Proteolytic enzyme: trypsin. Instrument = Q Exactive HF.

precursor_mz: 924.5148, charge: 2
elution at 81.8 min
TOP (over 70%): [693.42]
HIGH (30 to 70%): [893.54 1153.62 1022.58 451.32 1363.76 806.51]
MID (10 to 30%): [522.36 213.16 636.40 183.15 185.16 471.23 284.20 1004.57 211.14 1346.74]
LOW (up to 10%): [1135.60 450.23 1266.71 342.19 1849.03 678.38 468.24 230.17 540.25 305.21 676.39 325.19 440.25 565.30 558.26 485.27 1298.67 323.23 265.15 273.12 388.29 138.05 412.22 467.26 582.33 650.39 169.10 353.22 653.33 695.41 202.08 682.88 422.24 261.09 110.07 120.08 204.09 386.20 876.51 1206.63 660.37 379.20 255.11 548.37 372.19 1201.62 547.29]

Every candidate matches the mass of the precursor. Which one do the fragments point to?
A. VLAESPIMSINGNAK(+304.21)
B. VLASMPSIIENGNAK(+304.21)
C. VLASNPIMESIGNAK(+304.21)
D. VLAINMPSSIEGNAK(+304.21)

Option C. A count of matched b and y ions gives 6 for A, 7 for B, 15 for C and 7 for D.

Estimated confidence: 99%
Fragment ions: 451.32 [y1 +K(+304.21)], 522.36 [y2 +A], 636.40 [y3 +N], 693.42 [y4 +G], 806.51 [y5 +I], 893.54 [y6 +S], 1022.58 [y7 +E], 1153.62 [y8 +M], 1266.71 [y9 +I], 1363.76 [y10 +P], 213.16 [b2 +VL], 284.20 [b3 +A], 485.27 [b5 +SN], 582.33 [b6 +P], 695.41 [b7 +I], 676.39 [y4-17], 876.51 [y6-17], 1004.57 [y7-18], 1135.60 [y8-18], 1346.74 [y10-17], 353.22 [b4-18], 467.26 [b5-18], 468.24 [b5-17], 565.30 [b6-17], 678.38 [b7-17], 185.16 [a2], 183.15 [internal PI-28], 202.08 [internal SN], 211.14 [internal PI], 255.11 [internal ASN-18], 261.09 [internal ME], 273.12 [internal ASN], 325.19 [internal NPI], 342.19 [internal PIM], 372.19 [internal SIGN], 386.20 [internal LASN], 412.22 [internal SNPI], 471.23 [internal PIME], 558.26 [internal PIMES], 305.21 [whole tag]